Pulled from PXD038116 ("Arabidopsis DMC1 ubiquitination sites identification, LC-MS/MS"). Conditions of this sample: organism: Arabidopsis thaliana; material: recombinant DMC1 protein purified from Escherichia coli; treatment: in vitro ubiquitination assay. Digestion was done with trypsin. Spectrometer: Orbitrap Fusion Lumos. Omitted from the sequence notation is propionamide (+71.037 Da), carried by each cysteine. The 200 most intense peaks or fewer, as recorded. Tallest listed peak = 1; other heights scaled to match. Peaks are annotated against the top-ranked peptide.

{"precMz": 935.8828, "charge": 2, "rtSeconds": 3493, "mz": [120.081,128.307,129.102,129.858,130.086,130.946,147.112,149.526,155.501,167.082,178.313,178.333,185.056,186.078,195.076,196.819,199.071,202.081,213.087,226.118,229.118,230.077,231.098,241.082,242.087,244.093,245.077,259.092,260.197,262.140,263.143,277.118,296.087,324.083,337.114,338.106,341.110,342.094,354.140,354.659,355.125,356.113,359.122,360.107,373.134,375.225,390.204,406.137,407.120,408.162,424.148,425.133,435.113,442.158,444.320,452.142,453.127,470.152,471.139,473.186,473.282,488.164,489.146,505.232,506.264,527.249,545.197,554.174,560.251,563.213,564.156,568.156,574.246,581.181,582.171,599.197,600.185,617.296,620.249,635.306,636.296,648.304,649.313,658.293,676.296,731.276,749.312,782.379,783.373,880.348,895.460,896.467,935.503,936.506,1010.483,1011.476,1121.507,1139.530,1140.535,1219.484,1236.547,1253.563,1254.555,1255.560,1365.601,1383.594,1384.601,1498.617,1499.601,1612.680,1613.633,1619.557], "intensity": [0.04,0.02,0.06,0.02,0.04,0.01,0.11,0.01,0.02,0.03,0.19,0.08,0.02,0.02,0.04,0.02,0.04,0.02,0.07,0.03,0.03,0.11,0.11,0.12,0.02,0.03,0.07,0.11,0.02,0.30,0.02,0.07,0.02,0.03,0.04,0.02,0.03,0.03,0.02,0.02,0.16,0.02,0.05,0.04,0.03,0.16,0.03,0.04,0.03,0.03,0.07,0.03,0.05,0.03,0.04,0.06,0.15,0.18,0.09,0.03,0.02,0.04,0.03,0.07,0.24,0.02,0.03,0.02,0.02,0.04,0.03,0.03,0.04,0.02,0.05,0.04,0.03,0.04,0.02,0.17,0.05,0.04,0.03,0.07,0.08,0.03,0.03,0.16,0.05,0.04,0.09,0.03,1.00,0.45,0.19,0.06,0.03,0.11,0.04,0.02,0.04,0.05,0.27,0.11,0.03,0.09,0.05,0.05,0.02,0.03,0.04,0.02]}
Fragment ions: immonium F 120.081, y1-H2O 129.102, y1-NH3 130.086, y1 147.112, int ND-CO 202.081, int DL 229.118, int ND 230.077, a2 231.098, b2-H2O 241.082, b2-H2O iso1 242.087, int EN 244.093, int DE 245.077, b2 259.092, y2 262.140, y2 iso1 263.143, int FE 277.118, int END-H2O 341.110, b3-H2O 355.125, b3-NH3 356.113, int END 359.122, b3 373.134, y3 375.225, int LFE 390.204, int FEM 408.162, b4-H2O 470.152, b4-NH3 471.139, int DEDL 473.186, b4 488.164, int DEDE 489.146, int EDLF 505.232, y4 506.264, b5-H2O 599.197, b5-NH3 600.185, y5-H2O 617.296, y5 635.306, y6 782.379, y7 895.460, y7 iso1 896.467, y8 1010.483, y9-H2O 1121.507, y9 1139.530, y9 iso1 1140.535, y10-H2O 1236.547, y10 1254.555, y10 iso1 1255.560, y11-H2O 1365.601, y11 1383.594, y11 iso1 1384.601, y12 1498.617, y13 1612.680
Shortlist:
1. EENDEDEDLFEMIDK (0.99)
Mods: none | Elemental formula: C77H115N17O35S | Error: +2.6 ppm | Intensity explained: 52% | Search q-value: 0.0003 | Order not fixed by the main ion series: none